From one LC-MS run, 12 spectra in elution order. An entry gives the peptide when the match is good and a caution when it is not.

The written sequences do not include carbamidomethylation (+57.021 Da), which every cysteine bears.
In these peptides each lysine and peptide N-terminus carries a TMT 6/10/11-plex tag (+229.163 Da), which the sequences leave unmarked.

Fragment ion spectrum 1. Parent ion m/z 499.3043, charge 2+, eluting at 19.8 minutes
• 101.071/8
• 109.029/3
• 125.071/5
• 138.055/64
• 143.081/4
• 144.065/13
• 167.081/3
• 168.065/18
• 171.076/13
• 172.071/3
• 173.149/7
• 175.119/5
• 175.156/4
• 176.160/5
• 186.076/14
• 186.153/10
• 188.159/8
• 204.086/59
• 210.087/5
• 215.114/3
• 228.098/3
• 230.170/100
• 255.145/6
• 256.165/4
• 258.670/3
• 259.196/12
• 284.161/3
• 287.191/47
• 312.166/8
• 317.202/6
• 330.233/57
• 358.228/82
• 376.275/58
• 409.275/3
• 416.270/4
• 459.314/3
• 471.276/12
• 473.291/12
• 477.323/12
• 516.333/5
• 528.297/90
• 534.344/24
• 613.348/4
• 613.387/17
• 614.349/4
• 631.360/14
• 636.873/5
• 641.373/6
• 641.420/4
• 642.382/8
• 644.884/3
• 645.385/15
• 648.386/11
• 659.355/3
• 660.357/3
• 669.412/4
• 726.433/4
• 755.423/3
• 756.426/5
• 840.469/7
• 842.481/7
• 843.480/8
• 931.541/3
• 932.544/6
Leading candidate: SVGPVGPR
How sure: 85%
Close rivals: something else, 15%
Calculated monoisotopic mass: 996.5919 Da
Explained intensity: 16%
Neutral mass: 996.594 Da
Fragment annotation: 175.119 = y1+ | 230.170 = tag ion | 255.145 = y2-NH3+ | 312.166 = y3-NH3+ | 317.202 = b1+ | 416.270 = b2+ | 473.291 = b3+ | 641.420 = a5+ | 669.412 = b5+ | 726.433 = b6+

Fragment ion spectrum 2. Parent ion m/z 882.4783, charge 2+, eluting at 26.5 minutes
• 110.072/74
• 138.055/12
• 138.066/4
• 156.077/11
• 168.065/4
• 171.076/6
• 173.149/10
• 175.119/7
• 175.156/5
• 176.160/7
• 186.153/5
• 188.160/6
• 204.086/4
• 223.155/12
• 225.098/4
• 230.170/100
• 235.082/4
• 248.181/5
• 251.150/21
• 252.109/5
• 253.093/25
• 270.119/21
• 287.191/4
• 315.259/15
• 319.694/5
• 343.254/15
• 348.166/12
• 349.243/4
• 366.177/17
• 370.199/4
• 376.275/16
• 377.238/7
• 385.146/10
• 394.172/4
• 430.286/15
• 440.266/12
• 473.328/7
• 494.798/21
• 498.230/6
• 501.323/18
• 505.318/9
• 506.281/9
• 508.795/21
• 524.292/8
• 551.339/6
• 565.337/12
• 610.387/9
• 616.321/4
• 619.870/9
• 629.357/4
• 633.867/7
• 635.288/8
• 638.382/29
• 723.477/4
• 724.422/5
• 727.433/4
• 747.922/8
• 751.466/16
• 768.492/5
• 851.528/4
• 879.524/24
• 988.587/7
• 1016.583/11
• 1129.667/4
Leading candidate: ISAHLQHLHLDHN
How sure: 99%
Calculated monoisotopic mass: 1762.9430 Da
Explained intensity: 69%
Neutral mass: 1762.942 Da
Fragment annotation: 110.072 = immonium H | 223.155 = int(HL-CO) | 230.170 = tag ion | 251.150 = int(HL) | 252.109 = y2-H2O+ | 253.093 = y2-NH3+ | 270.119 = y2+ | 315.259 = a1+ | 343.254 = b1+ | 366.177 = y6-NH3++ | 385.146 = y3+ | 430.286 = b2+ | 440.266 = b6++ | 473.328 = a3+ | 498.230 = y4+ | 501.323 = b3+ | 508.795 = b7++ | 565.337 = b8++ | 610.387 = a4+ | 633.867 = b9++ | 635.288 = y5+ | 638.382 = b4+ | 747.922 = b11++ | 751.466 = b5+ | 851.528 = a6+ | 879.524 = b6+ | 988.587 = a7+ | 1016.583 = b7+ | 1129.667 = b8+

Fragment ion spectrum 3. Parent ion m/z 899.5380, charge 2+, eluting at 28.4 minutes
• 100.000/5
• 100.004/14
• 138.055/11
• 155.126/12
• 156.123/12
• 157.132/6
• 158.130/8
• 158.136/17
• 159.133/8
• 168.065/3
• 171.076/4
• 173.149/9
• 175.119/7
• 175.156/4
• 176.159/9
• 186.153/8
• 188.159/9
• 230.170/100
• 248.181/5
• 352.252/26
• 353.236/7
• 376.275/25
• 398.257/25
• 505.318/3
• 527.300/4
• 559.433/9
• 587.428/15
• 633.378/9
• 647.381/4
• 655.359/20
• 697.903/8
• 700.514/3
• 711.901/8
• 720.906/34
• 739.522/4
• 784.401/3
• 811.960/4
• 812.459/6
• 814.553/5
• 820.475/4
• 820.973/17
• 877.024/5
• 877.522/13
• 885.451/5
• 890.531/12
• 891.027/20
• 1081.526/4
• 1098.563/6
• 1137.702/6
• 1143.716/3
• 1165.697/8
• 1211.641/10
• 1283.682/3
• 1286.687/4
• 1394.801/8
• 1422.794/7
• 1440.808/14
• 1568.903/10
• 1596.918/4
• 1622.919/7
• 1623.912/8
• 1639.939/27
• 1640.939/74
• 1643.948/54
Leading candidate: KLNVTEQEK + a sodium ion in place of a proton (+21.982 Da) (site open)
How sure: 90%
Neutral mass: 1797.061 Da
Fragment annotation: 230.170 = tag ion | 376.275 = y1+ | 505.318 = y2+ | 559.433 = a1+ | 587.428 = b1+ | 633.378 = y3+ | 647.381 = b7++ | 700.514 = b2+ | 711.901 = b8++ | 784.401 = y4+ | 814.553 = b3+ | 885.451 = y5+ | 890.531 = prec-H2O++ | 891.027 = prec-NH3++ | 1081.526 = y7-NH3+ | 1098.563 = y7+ | 1137.702 = a6+ | 1165.697 = b6+ | 1211.641 = y8+ | 1394.801 = a8+ | 1422.794 = b8+

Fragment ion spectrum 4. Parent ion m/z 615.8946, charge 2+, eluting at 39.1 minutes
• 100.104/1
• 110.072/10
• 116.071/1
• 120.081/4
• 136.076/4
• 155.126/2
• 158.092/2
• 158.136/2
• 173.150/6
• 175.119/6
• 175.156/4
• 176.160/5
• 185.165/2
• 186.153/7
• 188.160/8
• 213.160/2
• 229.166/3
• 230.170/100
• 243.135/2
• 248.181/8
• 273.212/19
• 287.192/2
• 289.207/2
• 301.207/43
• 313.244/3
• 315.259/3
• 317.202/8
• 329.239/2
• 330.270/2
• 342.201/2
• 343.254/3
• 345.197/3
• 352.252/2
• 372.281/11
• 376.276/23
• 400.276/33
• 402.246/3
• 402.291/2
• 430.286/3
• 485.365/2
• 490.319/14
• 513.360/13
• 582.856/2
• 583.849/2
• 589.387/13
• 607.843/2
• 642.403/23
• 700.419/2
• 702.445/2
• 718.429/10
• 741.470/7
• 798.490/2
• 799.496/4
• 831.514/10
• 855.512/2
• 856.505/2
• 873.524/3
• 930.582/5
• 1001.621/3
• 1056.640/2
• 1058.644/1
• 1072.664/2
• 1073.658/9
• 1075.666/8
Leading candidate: AVIEVNK
How sure: 99%
Calculated monoisotopic mass: 1229.7749 Da
Explained intensity: 69%
Neutral mass: 1229.775 Da
Fragment annotation: 185.165 = int(VI-CO) | 213.160 = int(VI) | 230.170 = tag ion | 243.135 = int(IE) | 273.212 = a1+ | 301.207 = b1+ | 342.201 = int(VIE) | 372.281 = a2+ | 376.276 = y1+ | 400.276 = b2+ | 485.365 = a3+ | 490.319 = y2+ | 513.360 = b3+ | 589.387 = y3+ | 642.403 = b4+ | 700.419 = y4-H2O+ | 718.429 = y4+ | 741.470 = b5+ | 831.514 = y5+ | 855.512 = b6+ | 930.582 = y6+

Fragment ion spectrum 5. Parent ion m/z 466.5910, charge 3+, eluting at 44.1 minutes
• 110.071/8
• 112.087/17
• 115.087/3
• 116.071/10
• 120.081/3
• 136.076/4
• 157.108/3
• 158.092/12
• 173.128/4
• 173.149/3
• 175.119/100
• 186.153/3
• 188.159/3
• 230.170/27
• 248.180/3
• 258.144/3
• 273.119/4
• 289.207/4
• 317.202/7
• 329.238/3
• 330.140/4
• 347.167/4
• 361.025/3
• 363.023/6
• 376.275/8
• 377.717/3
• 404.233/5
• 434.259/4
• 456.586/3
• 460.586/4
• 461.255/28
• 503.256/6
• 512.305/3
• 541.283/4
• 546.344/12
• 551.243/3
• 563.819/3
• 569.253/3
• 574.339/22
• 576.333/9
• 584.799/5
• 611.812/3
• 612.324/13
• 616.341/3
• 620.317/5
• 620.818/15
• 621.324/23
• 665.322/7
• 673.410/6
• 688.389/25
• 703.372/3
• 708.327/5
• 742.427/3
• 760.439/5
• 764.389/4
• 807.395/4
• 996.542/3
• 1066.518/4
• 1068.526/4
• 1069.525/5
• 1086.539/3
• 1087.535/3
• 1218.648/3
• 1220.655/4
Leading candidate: no peptide assigned
Neutral mass: 1396.751 Da

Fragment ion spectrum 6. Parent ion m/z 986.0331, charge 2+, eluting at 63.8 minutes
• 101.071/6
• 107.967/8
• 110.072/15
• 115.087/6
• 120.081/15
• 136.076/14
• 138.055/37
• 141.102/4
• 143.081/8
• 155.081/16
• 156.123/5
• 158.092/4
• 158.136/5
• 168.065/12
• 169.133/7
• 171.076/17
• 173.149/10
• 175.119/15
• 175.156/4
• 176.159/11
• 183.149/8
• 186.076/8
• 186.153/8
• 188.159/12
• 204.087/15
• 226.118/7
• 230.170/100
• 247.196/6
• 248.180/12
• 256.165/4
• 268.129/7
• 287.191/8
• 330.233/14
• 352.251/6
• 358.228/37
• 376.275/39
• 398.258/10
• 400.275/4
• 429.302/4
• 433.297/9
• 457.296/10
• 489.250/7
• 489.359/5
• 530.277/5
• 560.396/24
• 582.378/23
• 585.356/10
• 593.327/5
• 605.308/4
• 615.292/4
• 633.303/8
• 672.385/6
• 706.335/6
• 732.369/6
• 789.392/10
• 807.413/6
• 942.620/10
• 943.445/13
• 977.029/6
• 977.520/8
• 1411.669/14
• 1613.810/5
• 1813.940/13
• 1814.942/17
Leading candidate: QVQSLTCEVDALK with a sodium ion in place of a proton (+21.982 Da); the site is not settled
How sure: 90%
Neutral mass: 1970.052 Da
Fragment annotation: 101.071 = immonium Q | 230.170 = tag ion | 330.233 = a1+ | 358.228 = b1+ | 376.275 = y1+ | 429.302 = a2+ | 457.296 = b2+ | 489.359 = y2+ | 560.396 = y3+ | 585.356 = b3+ | 672.385 = b4+ | 977.029 = prec-H2O++ | 977.520 = prec-NH3++ | 1411.669 = b10+

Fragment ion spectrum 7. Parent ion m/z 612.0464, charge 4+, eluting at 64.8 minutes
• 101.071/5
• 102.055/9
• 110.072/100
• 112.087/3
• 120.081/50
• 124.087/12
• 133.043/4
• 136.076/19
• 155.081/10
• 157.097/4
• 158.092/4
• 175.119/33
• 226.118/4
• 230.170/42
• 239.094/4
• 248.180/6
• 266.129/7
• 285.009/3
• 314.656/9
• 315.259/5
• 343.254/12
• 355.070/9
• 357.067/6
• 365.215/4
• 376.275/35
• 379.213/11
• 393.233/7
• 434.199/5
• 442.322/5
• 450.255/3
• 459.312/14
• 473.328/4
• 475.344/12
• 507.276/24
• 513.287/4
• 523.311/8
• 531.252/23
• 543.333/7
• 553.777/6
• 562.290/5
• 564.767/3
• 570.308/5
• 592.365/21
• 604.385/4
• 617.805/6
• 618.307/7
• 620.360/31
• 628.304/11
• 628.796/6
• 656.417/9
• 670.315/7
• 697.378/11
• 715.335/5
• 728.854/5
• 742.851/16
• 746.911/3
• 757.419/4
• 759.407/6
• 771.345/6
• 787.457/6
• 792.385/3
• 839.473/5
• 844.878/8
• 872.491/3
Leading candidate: YGGLHFSDQVEVFSPPGSDR and a sodium ion in place of a proton (+21.982 Da), position not fixed by the fragments
How sure: 90%
Neutral mass: 2444.156 Da
Fragment annotation: 101.071 = immonium Q | 102.055 = immonium E | 110.072 = immonium H | 112.087 = immonium R-NH3 | 120.081 = immonium F | 136.076 = immonium Y | 155.081 = int(PG) | 158.092 = y1-NH3+ | 175.119 = y1+ | 230.170 = tag ion | 266.129 = y5++ | 314.656 = y6++ | 379.213 = b5++ | 393.233 = b1+ | 434.199 = y4+ | 450.255 = b2+ | 507.276 = b3+ | 531.252 = y5+ | 564.767 = b8++ | 592.365 = a4+ | 620.360 = b4+ | 628.304 = y6+ | 628.796 = b9++ | 715.335 = y7+ | 742.851 = b11++ | 757.419 = b5+ | 771.345 = y14++ | 792.385 = b12++ | 844.878 = y15++

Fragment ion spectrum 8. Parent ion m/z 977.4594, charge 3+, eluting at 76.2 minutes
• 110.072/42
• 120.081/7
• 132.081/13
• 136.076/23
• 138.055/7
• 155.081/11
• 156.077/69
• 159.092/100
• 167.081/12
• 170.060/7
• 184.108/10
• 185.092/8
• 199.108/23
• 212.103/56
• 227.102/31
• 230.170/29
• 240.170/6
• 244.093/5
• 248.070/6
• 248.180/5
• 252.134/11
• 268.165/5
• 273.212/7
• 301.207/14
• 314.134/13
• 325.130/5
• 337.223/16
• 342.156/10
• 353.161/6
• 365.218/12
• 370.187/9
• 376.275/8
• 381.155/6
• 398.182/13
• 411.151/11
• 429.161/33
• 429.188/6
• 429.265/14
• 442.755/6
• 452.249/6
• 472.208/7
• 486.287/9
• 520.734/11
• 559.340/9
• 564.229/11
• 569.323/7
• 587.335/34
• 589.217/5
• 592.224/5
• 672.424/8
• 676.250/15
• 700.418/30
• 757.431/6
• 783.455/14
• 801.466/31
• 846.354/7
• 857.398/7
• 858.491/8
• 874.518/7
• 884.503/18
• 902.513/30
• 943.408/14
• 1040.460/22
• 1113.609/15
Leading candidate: AQGTLTTPNWPESDYPPGISCSWH
How sure: 99%
Calculated monoisotopic mass: 2929.3544 Da
Explained intensity: 83%
Neutral mass: 2929.356 Da
Fragment annotation: 110.072 = immonium H | 136.076 = immonium Y | 155.081 = int(PG) | 156.077 = y1+ | 159.092 = immonium W | 184.108 = int(PN-CO) | 199.108 = int(TP) | 212.103 = int(PN) | 227.102 = int(PE) | 230.170 = tag ion | 248.070 = int(SC) | 252.134 = int(PPG) | 268.165 = int(PGI) | 273.212 = a1+ | 301.207 = b1+ | 314.134 = int(PES) | 342.156 = y2+ | 365.218 = int(PPGI) | 398.182 = int(PNW) | 429.161 = int(PESD) | 429.188 = y3+ | 429.265 = b2+ | 452.249 = int(PPGIS) | 472.208 = y8++ | 486.287 = b3+ | 520.734 = y9++ | 559.340 = a4+ | 569.323 = b4-H2O+ | 587.335 = b4+ | 589.217 = y4+ | 592.224 = int(PESDY) | 672.424 = a5+ | 676.250 = y5+ | 700.418 = b5+ | 783.455 = b6-H2O+ | 801.466 = b6+ | 846.354 = y7+ | 874.518 = a7+ | 884.503 = b7-H2O+ | 902.513 = b7+ | 943.408 = y8+ | 1040.460 = y9+ | 1113.609 = b9+

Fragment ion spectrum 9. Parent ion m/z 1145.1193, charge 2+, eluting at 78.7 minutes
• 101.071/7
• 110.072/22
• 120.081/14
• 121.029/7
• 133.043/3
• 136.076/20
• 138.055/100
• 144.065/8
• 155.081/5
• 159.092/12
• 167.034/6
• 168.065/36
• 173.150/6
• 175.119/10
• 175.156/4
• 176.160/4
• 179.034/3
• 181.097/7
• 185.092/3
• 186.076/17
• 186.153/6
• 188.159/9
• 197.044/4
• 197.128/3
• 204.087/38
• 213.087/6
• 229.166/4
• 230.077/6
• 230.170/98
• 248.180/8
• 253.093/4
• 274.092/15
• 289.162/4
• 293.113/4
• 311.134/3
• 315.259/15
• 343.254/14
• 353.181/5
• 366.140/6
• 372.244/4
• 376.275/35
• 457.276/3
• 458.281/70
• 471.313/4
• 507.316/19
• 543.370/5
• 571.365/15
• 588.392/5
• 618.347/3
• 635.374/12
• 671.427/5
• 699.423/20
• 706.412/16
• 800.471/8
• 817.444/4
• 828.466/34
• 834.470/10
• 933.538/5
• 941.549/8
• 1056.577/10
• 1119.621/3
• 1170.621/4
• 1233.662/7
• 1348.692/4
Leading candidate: LDLQEIN[+0.9840]NWVQAQMK
How sure: 99%
Calculated monoisotopic mass: 2288.2240 Da
Explained intensity: 52%
Neutral mass: 2288.224 Da
Fragment annotation: 101.071 = immonium Q | 159.092 = immonium W | 230.170 = tag ion | 315.259 = a1+ | 343.254 = b1+ | 376.275 = y1+ | 458.281 = b2+ | 507.316 = y2+ | 543.370 = a3+ | 571.365 = b3+ | 618.347 = y3-NH3+ | 635.374 = y3+ | 671.427 = a4+ | 699.423 = b4+ | 706.412 = y4+ | 800.471 = a5+ | 817.444 = y5-NH3+ | 828.466 = b5+ | 834.470 = y5+ | 933.538 = y6+ | 941.549 = b6+ | 1056.577 = b7+ | 1119.621 = y7+ | 1170.621 = b8+ | 1233.662 = y8+ | 1348.692 = y9+

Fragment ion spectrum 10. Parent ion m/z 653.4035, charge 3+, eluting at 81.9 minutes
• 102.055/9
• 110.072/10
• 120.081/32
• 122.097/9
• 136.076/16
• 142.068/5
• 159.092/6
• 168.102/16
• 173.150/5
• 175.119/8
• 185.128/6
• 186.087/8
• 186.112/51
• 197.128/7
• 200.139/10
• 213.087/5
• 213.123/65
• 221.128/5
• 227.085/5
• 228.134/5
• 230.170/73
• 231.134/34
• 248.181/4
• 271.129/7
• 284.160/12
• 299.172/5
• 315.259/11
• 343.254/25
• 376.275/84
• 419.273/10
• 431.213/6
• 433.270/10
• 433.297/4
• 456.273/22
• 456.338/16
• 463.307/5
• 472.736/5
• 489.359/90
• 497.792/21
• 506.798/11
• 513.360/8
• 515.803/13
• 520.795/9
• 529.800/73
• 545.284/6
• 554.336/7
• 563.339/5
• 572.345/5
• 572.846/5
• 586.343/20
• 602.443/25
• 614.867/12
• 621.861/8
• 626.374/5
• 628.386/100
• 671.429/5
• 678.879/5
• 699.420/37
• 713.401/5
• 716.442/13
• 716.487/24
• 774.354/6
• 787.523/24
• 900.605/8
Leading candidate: SAM[+15.9949]RKGHNLLK
How sure: 25%
Close rivals: something else, 75%
Neutral mass: 1957.189 Da
Fragment annotation: 110.072 = immonium H | 230.170 = tag ion | 376.275 = y1+ | 489.359 = y2+ | 602.443 = y3+ | 621.861 = b7++ | 678.879 = b8++ | 716.487 = y4+

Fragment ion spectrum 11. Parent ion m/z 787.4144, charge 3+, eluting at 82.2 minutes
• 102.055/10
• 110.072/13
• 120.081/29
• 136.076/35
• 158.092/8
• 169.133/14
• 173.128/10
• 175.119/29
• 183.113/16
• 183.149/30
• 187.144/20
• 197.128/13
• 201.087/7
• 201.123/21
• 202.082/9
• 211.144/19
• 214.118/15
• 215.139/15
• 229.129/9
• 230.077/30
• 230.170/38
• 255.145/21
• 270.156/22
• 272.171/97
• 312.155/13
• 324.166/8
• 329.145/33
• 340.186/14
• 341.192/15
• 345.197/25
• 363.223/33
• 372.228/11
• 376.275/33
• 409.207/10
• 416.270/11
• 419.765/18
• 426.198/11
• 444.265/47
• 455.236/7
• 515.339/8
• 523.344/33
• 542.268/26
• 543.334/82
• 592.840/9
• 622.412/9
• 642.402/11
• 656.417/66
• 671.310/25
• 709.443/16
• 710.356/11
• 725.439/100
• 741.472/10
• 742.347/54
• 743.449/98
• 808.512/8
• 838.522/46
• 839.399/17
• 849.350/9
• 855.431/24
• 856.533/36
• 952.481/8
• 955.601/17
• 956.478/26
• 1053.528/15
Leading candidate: no reliable match
Neutral mass: 2359.221 Da

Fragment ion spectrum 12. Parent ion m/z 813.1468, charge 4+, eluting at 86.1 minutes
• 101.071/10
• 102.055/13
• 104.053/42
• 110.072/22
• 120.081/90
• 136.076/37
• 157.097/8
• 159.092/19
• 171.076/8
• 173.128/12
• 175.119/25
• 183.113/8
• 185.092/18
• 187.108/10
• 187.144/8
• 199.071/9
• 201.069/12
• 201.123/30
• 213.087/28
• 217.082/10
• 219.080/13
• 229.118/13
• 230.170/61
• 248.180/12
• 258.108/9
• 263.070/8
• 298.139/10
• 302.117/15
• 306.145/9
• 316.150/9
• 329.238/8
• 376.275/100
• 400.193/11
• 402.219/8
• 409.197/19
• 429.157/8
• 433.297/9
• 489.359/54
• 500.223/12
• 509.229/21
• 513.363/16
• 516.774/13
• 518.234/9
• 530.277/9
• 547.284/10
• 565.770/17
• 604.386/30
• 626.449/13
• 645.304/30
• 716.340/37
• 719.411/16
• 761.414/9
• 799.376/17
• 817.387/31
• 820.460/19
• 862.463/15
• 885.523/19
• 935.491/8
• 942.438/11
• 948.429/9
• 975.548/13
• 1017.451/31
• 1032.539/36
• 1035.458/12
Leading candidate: GDQDATMSILDISMMTGFAPDTDDLK with an M+3 precursor
How sure: 99%
Calculated monoisotopic mass: 3245.5548 Da
Explained intensity: 67%
Neutral mass: 3248.558 Da (M+3 peak)
Fragment annotation: 101.071 = immonium Q | 104.053 = immonium M | 120.081 = immonium F | 173.128 = int(SI-CO) | 183.113 = int(SI-H2O) | 185.092 = int(PD-CO) | 199.071 = int(DT-H2O) | 201.069 = int(MS-H2O) | 201.123 = int(SI) | 213.087 = int(PD) | 217.082 = int(DT) | 219.080 = int(MS) | 229.118 = int(LD) | 230.170 = tag ion | 298.139 = int(DIS-H2O) | 306.145 = int(TGF) | 316.150 = int(DIS) | 376.275 = y1+ | 402.219 = b2+ | 489.359 = y2+ | 516.774 = y7++ | 530.277 = b3+ | 604.386 = y3+ | 645.304 = b4+ | 716.340 = b5+ | 719.411 = y4+ | 799.376 = b6-H2O+ | 817.387 = b6+ | 820.460 = y5+ | 935.491 = y6+ | 948.429 = b7+ | 1017.451 = b8-H2O+ | 1032.539 = y7+ | 1035.458 = b8+

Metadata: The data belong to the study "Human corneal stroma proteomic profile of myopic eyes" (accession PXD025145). Organism(s): Homo sapiens. Cross-sectional case-control study comparing the corneal stroma proteome of eyes with low versus high myopia, using lenticules removed during small incision lenticule extraction surgery. Nine eyes per group were pooled into three mixtures per group, labelled with TMT and analysed together in one multiplex split into fractions; key proteins were validated by PRM. Recorded for this sample: run type: fraction series; material: corneal stroma tissue (surgical lenticule); clinical group: myopia; tmt channels: low myopia (3 pools) and high myopia (3 pools); fraction: fraction 8. Peptides were generated by digestion with trypsin. Fragmentation was carried out by HCD, with Q Exactive as the instrument.